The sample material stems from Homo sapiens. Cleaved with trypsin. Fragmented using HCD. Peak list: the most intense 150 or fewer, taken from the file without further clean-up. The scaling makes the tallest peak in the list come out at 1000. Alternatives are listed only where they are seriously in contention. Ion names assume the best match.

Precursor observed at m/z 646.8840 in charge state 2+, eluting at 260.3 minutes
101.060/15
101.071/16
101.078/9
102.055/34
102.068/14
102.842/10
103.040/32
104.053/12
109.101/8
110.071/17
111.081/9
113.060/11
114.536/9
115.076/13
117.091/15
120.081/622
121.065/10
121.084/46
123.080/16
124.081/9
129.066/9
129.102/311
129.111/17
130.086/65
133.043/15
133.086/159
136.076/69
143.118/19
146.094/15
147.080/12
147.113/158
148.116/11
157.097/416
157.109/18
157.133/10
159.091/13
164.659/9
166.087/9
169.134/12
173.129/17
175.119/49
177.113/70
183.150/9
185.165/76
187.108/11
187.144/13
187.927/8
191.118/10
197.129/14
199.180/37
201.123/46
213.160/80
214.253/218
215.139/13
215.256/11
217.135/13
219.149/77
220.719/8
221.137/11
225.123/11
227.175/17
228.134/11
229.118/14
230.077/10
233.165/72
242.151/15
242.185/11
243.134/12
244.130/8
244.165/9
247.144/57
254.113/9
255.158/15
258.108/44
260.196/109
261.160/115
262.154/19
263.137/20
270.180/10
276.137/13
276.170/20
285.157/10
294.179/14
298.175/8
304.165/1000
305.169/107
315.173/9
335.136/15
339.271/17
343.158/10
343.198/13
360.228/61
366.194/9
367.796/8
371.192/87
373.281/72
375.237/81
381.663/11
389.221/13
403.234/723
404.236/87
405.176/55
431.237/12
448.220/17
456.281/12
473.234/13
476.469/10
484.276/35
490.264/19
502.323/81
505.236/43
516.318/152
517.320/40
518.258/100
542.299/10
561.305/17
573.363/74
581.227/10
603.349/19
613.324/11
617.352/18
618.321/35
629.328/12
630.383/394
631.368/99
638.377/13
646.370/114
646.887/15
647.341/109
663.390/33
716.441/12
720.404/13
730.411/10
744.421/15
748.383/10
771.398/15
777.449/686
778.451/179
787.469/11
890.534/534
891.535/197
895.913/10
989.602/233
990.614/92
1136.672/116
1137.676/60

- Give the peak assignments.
  147.113: y1 | 260.196: y2 | 373.281: y3 | 502.323: y4 | 573.363: y5 | 630.383: y6 | 777.449: y7 | 890.534: y8 | 989.602: y9 | 1136.672: y10 | 157.097: b1 | 304.165: b2 | 403.234: b3 | 516.318: b4 | 663.390: b5 | 720.404: b6 | 130.086: y1-NH3 | 242.185: y2-H2O | 129.102: a1 | 276.170: a2 | 375.237: a3 | 638.377: precursor-NH3++ | 646.887: precursor++ | 101.071: internal GA-CO | 129.066: internal GA | 185.165: internal VL-CO | 199.180: internal IL-CO | 213.160: internal VL | 215.139: internal EI-CO | 219.149: internal FV-CO | 225.123: internal EI-H2O | 227.175: internal IL | 233.165: internal LF-CO | 243.134: internal EI | 247.144: internal FV | 258.108: internal GAE | 261.160: internal LF | 360.228: internal FVL | 371.192: internal GAEI | 389.221: internal LFGA | 405.176: internal FGAE | 102.055: imm(E) | 120.081: imm(F) | 121.084: imm(F) iso1 | 148.116: y1 iso1 | 305.169: b2 iso1 | 404.236: b3 iso1 | 517.320: b4 iso1 | 778.451: y7 iso1 | 891.535: y8 iso1 | 990.614: y9 iso1 | 1137.676: y10 iso1

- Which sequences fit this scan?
  [Carbamyl]-LFVLFGAEILK, 0.99

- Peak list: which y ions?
  y1, y2, y3, y4, y5, y6, y7, y8, y9 and y10.